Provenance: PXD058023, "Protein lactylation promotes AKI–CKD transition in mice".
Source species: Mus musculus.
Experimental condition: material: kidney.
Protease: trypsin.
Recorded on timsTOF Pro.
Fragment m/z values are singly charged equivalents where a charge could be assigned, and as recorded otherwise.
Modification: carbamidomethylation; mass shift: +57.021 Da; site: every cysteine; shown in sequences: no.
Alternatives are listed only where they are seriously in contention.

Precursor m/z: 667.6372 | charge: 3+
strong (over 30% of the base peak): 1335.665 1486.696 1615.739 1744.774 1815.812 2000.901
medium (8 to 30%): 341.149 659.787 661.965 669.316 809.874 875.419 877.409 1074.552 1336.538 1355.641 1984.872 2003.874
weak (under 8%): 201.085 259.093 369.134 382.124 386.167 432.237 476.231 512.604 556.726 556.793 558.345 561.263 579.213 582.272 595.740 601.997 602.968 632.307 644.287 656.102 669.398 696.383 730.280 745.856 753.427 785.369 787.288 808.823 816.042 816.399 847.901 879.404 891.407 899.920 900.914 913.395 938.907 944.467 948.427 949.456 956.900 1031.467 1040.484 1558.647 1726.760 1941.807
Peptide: ANAEEMTK(hib)YHSDDYIK [35%]
Neutral mass: 1999.890 Da
Ion assignments:
  877.409 y7+
  1040.484 y8+
  1355.641 y10+
  1486.696 y11+
  1615.739 y12+
  1744.774 y13+
  1815.812 y14+
  386.167 b4+
  669.316 y10-H2O++
  1726.760 y13-H2O+
  730.280 b7-NH3+
  661.965 p-NH3+++
  2000.901 p+
  201.085 internal AE
  259.093 internal EE